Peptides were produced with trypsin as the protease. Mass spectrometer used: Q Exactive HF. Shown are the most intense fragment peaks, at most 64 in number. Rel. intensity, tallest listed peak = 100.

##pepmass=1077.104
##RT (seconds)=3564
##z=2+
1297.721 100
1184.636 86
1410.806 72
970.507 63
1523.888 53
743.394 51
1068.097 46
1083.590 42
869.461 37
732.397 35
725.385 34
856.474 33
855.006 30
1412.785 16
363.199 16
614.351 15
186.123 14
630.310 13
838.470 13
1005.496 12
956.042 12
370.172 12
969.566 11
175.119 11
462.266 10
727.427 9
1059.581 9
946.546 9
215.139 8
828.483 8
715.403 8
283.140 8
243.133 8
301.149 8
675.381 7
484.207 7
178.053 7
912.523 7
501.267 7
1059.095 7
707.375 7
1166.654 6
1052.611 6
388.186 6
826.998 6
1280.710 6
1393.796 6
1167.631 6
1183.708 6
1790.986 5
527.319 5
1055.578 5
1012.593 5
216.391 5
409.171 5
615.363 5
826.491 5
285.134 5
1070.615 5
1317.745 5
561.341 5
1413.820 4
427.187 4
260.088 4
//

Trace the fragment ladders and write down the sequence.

The neutral mass of the precursor (m/z 1077.104, 2+) is 2152.193 Da.

y series, reading in from the C-terminus, initial value water plus a proton (19.018):
y1 175.119: +156.101 = R
y3 363.199: +188.080 = a gap that could be G + M, or S + T
y4 462.266: +99.067 = V
y5 561.341: +99.075 = V
y6 675.381: +114.040 = N
y7 732.397: +57.016 = G
y8 869.461: +137.064 = H
y9 970.507: +101.046 = T
y10 1083.590: +113.083 = L/I
y11 1184.636: +101.046 = T
y12 1297.721: +113.085 = L/I
y13 1410.806: +113.085 = L/I
y14 1523.888: +113.082 = L/I
The whole peptide (MH+) lies 629.31 above the last y ion, matching an unassigned stretch

The b series is read from the N-terminus and starts from a proton (1.007):
b2 243.133: +242.126 = a gap that could be E + L/I, or K + N
b ion 630.310: +387.177 = an unassigned stretch
b ion 743.394: +113.084 = L/I
b ion 856.474: +113.080 = L/I
b ion 969.566: +113.092 = L/I
b ion 1070.615: +101.049 = T
b ion 1183.708: +113.093 = L/I

From these steps alone: <gap 242.126><gap 387.177>LLLTLTHGNVV<gap 188.080>R. Any L could be I.

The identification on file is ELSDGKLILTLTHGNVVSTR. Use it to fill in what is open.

EL accounts for the 242.126 gap (calc. 242.127).
SDGK accounts for the 387.177 gap (calc. 387.175).
ST accounts for the 188.080 gap (calc. 188.080).
Total: 2152.185 Da calculated, 2152.193 Da from the precursor.

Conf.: near certain, 99%
Matched peaks:
* 175.119 = y_1
* 186.123 = int. GK
* 215.139 = a_2
* 243.133 = b_2
* 260.088 = int. SDG
* 301.149 = int. DGK
* 363.199 = y_3
* 388.186 = int. SDGK
* 427.187 = b_4-H2O
* 462.266 = y_4
* 484.207 = b_5-H2O
* 561.341 = y_5
* 630.310 = b_6
* 675.381 = y_6
* 715.403 = a_7
* 725.385 = b_7-H2O
* 732.397 = y_7
* 743.394 = b_7
* 826.491 = y_15(2+)
* 826.998 = y_15(2+) isotope
* 828.483 = a_8
* 838.470 = b_8-H2O
* 855.006 = y_16(2+)
* 856.474 = b_8
* 869.461 = y_8
* 912.523 = y_17(2+)
* 956.042 = y_18(2+)
* 969.566 = b_9
* 970.507 = y_9
* 1012.593 = y_19(2+)
* 1052.611 = b_10-H2O
* 1068.097 = prec-H2O(2+)
* 1070.615 = b_10
* 1083.590 = y_10
* 1166.654 = b_11-NH3
* 1167.631 = y_11-NH3
* 1183.708 = b_11
* 1184.636 = y_11
* 1280.710 = y_12-NH3
* 1297.721 = y_12
* 1393.796 = y_13-NH3
* 1410.806 = y_13
* 1523.888 = y_14
* 1790.986 = b_17